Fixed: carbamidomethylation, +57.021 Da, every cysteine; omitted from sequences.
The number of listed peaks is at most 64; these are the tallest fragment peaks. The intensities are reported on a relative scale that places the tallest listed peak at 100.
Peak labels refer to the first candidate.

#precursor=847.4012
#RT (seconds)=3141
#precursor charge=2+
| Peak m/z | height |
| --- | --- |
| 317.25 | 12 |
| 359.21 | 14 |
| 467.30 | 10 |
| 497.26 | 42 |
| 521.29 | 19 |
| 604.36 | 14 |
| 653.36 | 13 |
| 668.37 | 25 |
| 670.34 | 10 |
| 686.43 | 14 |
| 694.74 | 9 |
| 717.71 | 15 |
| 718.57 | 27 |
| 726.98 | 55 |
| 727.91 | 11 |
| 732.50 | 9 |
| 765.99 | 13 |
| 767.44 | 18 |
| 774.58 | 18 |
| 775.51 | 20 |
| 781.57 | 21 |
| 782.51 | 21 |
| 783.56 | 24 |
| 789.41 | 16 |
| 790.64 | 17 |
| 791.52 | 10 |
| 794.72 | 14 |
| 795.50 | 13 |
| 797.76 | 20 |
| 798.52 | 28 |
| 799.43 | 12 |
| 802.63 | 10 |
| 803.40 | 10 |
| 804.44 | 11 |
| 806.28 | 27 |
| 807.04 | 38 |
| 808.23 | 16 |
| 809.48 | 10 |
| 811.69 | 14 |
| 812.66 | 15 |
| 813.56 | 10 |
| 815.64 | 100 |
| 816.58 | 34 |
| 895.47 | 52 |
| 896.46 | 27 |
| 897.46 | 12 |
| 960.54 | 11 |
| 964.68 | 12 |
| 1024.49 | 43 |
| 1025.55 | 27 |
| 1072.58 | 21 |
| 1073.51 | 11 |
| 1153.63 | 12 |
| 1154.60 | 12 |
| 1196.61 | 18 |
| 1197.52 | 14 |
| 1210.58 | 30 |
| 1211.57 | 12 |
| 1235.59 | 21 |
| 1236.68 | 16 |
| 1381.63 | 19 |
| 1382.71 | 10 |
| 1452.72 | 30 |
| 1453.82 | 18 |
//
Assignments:
317.25  y3+
467.30  b5-NH3+
521.29  y5+
653.36  b7-NH3+
668.37  y6+
670.34  b7+
726.98  y15++
781.57  y7+
895.47  y9+
896.46  y9+ isotope
1024.49  y10+
1025.55  y10+ isotope
1153.63  y11+
1210.58  y12+
1211.57  y12+ isotope
1381.63  y14+
1382.71  y14+ isotope
1452.72  y15+
1453.82  y15+ isotope
Putative IDs:
  LQAGNGEEGGLM[Oxidation]GM[Oxidation]LGK: 0.99
Modified residues: oxidation on M12 and oxidation on M14; Calculated monoisotopic mass: 1692.7811 Da; Explained intensity: 35%; Bonds covered: 10 of 16; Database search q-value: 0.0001; Residues whose order the peaks leave open: L1-Q2, G4-N5, G13-M14, L15-K17

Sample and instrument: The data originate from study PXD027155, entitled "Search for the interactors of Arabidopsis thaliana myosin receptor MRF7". Sample organism: Arabidopsis thaliana. Conditions of this sample: strain: Col-0; material: whole seedlings; genotype: overexpression of GFP-ΔMRF7 (lacking DUF593); treatment: GFP-Trap pull-down; time: 2 weeks; medium: half-strength MS agar; extract: GFP-Trap co-immunoprecipitate, in-gel trypsin digest. Protein cleavage by trypsin. The instrument in this experiment was LTQ Orbitrap Velos; ions were fragmented by CID. Fragment m/z values are accurate only to about 0.5.